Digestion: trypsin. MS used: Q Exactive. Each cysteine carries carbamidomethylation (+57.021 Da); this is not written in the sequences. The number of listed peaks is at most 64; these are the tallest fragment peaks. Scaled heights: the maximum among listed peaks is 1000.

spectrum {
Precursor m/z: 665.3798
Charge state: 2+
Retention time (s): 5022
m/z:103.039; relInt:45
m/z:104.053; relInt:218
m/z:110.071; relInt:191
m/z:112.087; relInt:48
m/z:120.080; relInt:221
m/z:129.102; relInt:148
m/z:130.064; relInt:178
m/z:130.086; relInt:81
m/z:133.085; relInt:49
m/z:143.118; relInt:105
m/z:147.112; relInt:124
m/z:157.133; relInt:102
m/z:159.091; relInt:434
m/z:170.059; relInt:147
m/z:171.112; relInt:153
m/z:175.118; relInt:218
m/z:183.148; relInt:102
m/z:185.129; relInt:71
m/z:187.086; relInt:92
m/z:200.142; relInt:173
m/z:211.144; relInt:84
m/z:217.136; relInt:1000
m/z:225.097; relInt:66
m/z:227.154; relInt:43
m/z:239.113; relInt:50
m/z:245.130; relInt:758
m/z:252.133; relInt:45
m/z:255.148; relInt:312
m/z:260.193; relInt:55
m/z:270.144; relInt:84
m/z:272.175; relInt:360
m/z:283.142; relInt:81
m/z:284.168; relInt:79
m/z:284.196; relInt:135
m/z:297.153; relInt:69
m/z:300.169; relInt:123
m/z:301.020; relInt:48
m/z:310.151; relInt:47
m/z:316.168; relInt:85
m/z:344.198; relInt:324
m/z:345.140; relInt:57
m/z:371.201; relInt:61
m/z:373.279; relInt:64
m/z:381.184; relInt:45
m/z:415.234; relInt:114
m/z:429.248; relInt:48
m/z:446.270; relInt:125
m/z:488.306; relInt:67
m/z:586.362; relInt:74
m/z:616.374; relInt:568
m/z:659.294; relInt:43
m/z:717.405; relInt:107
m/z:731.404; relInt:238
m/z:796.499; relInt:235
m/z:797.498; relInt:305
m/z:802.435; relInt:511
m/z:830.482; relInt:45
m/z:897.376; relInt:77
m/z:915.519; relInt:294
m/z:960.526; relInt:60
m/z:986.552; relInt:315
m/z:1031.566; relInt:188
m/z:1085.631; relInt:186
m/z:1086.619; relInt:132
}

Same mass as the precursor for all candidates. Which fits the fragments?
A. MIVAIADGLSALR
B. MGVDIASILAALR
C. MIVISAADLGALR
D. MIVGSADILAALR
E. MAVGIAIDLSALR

(A)
How many b and y ions match? 11 for A, 1 for B, 5 for C, 5 for D and 2 for E.

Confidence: 0.99
Fragment matches: 175.12 y1, 446.27 y4, 616.37 y6, 731.40 y7, 802.44 y8, 915.52 y9, 986.55 y10, 1085.63 y11, 245.13 b2, 344.20 b3, 415.23 b4, 217.14 a2, 143.12 int(VA-28), 157.13 int(AI-28), 171.11 int(VA), 185.13 int(AI), 284.20 int(IVA), 104.05 imm. M, 112.09 imm. R-17
Probably co-isolated: THAAMGNVDLALPLLAQVR (3+), giving 239.11 b2, 310.15 b3, 381.18 b4, 586.36 y5, 796.50 y7